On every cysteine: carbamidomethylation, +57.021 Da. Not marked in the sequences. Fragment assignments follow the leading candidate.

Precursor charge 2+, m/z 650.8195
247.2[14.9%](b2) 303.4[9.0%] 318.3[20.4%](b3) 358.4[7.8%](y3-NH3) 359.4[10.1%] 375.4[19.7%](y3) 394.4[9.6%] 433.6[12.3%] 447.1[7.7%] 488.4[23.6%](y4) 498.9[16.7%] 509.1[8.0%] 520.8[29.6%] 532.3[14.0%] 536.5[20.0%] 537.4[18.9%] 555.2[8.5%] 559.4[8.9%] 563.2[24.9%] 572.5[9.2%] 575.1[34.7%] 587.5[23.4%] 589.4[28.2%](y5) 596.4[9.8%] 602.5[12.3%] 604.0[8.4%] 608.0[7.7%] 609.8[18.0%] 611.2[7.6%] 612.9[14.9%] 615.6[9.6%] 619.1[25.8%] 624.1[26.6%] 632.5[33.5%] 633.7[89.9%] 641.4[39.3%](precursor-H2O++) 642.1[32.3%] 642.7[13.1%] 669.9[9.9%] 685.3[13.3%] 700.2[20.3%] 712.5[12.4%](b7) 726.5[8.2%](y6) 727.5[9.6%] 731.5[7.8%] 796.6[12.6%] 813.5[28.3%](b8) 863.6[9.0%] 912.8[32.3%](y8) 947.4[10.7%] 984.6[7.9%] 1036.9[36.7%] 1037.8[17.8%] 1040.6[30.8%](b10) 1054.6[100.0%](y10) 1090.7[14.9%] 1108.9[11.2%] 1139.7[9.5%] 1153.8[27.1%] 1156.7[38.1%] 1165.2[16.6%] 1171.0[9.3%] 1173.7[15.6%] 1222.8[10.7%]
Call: VM(+15.99)AAGEHTINNK (99%)
Modified residues: oxidation on M2; Calculated mass: 1299.6241 Da; Precursor error: +0.2 ppm; Matched intensity: 29%; Bond coverage: 8 of 11; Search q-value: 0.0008; Precursor neutral mass: 1299.624 Da

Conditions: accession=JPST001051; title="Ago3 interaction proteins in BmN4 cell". Taxonomy: Bombyx mori. Proteolysis was carried out with trypsin. Spectra were recorded on LTQ Orbitrap Velos using CID fragmentation. Fragment m/z values are accurate only to about 0.5.